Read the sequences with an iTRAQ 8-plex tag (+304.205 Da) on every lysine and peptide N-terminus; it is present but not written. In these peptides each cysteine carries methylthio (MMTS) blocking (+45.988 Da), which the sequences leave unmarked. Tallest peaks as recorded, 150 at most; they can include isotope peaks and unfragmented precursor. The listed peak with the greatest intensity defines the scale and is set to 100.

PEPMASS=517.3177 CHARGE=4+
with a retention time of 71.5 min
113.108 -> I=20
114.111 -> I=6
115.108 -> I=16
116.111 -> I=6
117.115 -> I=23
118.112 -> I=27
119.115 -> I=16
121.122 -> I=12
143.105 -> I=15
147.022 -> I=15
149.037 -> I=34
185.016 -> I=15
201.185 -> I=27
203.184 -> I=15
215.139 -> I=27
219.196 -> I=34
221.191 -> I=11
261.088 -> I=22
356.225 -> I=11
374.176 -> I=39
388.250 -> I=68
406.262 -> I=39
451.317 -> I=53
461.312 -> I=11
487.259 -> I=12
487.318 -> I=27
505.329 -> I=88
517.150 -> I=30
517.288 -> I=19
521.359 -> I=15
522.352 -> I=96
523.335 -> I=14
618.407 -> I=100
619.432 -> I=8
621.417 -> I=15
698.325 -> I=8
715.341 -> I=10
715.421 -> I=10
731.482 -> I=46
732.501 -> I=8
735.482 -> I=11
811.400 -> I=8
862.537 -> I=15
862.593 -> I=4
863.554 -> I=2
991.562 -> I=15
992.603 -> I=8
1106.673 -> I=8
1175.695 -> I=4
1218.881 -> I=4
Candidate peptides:
- TVLIMELINNVAK: 99%
Modifications: only the fixed ones | Chemical formula: C79[13C]14H164N22[15N]2O25S | Calculated monoisotopic mass: 2065.2431 Da | Mass error: -0.7 ppm | Share of listed intensity explained: 57% | Backbone bonds with an ion: 9 of 12 | Neutral mass: 2065.242 Da | Stretches of unproven order: L7-N10
Fragment assignments: reporter at 113.108, reporter at 114.111, reporter at 115.108, reporter at 116.111, reporter at 117.115, reporter at 118.112, reporter at 119.115, reporter at 121.122, ME internal at 261.088, b1 at 406.262, y1 at 451.317, LIME internal at 487.259, b2-H2O at 487.318, b2 at 505.329, y2 at 522.352, b3 at 618.407, y3 at 621.417, b4 at 731.482, b5 at 862.537, b6 at 991.562

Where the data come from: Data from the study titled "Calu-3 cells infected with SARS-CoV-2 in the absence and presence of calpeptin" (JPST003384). Species of origin: Homo sapiens. Sample conditions: strain: Calu-3; material: cells. Proteins were cut into peptides with trypsin. Acquired on TripleTOF 5600.